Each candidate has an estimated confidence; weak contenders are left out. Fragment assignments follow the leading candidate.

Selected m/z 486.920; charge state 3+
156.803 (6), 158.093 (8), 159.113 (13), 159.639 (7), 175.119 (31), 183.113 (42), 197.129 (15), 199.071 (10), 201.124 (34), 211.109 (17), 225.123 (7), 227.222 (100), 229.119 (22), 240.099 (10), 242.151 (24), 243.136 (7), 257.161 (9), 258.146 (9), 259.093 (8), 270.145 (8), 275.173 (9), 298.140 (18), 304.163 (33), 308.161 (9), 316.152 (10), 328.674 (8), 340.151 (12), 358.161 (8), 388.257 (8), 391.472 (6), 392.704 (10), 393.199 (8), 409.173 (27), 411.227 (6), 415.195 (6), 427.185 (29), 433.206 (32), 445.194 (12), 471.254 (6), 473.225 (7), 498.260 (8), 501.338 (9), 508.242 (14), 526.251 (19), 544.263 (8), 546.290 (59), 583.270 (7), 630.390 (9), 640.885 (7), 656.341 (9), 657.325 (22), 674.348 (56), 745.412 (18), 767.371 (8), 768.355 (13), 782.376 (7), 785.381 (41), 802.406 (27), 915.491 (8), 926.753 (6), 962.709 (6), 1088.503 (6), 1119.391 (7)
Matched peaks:
  175.119 y1
  304.163 y2
  433.206 y3
  546.290 y4
  674.348 y5
  802.406 y6
  915.491 y7
  229.119 b2
  358.161 b3
  445.194 b4
  544.263 b5
  158.093 y1-NH3
  415.195 y3-H2O
  656.341 y5-H2O
  657.325 y5-NH3
  328.674 y5-H2O²⁺
  785.381 y6-NH3
  392.704 y6-H2O²⁺
  211.109 b2-H2O
  340.151 b3-H2O
  427.185 b4-H2O
  526.251 b5-H2O
  201.124 a2
  225.123 int(LE-H2O)
  242.151 int(LQ)
  243.136 int(LE)
  259.093 int(EE)
  298.140 int(VES-H2O)
  316.152 int(VES)
Suggested sequence: EVESVLQQLEER [confident, 99%]
Modified residues: none | Molecular formula: C61H103N17O24 | Theoretical neutral mass: 1457.7362 Da | Matched intensity: 57% | Bond coverage: 10 of 11 | Source protein: Myosin-9a isoform X1 (myh9a, A0A8M2BD16) | Residues: 1397-1408 | Organism: Danio rerio | Observed mass: 1457.738 Da | Order not shown by the fragments: E1-V2

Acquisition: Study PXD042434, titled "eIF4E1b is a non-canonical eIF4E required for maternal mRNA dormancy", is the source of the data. The sample was taken from Danio rerio. The peptides come from proteins digested with trypsin. The fragmentation method was HCD.